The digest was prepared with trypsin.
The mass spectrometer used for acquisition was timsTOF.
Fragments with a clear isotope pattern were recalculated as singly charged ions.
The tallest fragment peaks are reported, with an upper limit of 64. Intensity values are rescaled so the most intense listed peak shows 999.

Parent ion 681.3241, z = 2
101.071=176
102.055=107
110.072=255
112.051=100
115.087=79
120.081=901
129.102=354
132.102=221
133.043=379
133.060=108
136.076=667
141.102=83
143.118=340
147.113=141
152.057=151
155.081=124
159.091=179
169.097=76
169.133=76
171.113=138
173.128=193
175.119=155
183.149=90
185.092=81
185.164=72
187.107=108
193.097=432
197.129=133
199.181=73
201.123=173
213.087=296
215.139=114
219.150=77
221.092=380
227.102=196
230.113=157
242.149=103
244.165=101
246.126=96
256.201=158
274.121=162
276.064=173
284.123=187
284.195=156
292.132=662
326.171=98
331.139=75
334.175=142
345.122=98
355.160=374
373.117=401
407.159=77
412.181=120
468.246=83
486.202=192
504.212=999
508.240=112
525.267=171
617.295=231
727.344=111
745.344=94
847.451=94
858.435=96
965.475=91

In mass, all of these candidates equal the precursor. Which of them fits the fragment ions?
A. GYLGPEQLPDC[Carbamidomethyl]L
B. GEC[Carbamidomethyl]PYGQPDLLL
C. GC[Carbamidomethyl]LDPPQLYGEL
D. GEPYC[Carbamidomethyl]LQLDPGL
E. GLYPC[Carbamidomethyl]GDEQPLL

Answer: A
Ion types: b and y; matched: 9 for A, 1 for B, 2 for C, 2 for D and 3 for E.

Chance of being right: 99%
Annotation:
- Q immonium, 101.071
- E immonium, 102.055
- y1, 132.102
- C(cam) immonium, 133.043
- Y immonium, 136.076
- a2, 193.097
- b2, 221.092
- y2-H2O, 274.121
- int. GPE, 284.123
- y2, 292.132
- int. LPD, 326.171
- b3, 334.175
- int. PEQ, 355.160
- int. PDC[Carbamidomethyl], 373.117
- y3, 407.159
- int. GPEQ, 412.181
- int. PEQL, 468.246
- y4-H2O, 486.202
- y4, 504.212
- b6, 617.295
- b7-H2O, 727.344
- b7, 745.344
- b8, 858.435